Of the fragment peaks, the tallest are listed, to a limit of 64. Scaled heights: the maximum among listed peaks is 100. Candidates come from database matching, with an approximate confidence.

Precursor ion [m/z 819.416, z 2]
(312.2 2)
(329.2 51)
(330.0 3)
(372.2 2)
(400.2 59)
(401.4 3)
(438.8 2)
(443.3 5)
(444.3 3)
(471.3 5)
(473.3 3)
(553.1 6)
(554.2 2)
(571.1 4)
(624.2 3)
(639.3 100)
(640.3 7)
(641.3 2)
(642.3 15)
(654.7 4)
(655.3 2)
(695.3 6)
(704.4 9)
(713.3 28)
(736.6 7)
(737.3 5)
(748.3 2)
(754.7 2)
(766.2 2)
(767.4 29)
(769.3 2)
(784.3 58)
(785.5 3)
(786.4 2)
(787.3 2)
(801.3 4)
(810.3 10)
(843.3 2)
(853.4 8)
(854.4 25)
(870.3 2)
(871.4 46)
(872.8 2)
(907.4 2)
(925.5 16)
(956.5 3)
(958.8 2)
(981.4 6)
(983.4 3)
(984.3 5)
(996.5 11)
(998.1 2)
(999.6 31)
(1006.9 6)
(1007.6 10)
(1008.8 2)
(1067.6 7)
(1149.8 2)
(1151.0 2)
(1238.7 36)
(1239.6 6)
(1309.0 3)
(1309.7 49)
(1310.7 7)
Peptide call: [+42.0106]-STPATAAAASQPAAAPGR
Probability: 0.99
Modified residues: acetylation on the N-terminus
Theoretical neutral mass: 1636.8169 Da
Bonds covered: 10 of 17
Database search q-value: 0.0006
Organism: Paratrimastix pyriformis
Order not fixed by the main ion series: S1-T2, P3-A6, P12-A13, P16-R18
Marked peaks:
* 312.2 = y3-NH3
* 329.2 = y3
* 400.2 = y4
* 401.4 = y4 M+1
* 471.3 = y5
* 571.1 = b6
* 624.2 = b7-H2O
* 639.3 = y7
* 640.3 = y7 M+1
* 642.3 = b7
* 704.4 = y16++
* 713.3 = b8
* 767.4 = y8
* 784.3 = b9
* 785.5 = b9 M+1
* 810.3 = prec-H2O++
* 853.4 = b10-H2O
* 854.4 = y9
* 871.4 = b10
* 907.4 = y10-H2O
* 925.5 = y10
* 981.4 = b11-H2O
* 996.5 = y11
* 999.6 = b11
* 1067.6 = y12
* 1238.7 = b14
* 1309.7 = b15

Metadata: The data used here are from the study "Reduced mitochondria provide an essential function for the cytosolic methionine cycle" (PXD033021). This sample is of Paratrimastix pyriformis origin. Recorded for this sample: material: cells; tmt channels: differential centrifugation subcellular fractions (LOPIT). Digestion was done with trypsin. Instrument: Orbitrap Fusion; fragmentation: CID. Fragment masses are of low resolution, good to about 0.5 m/z.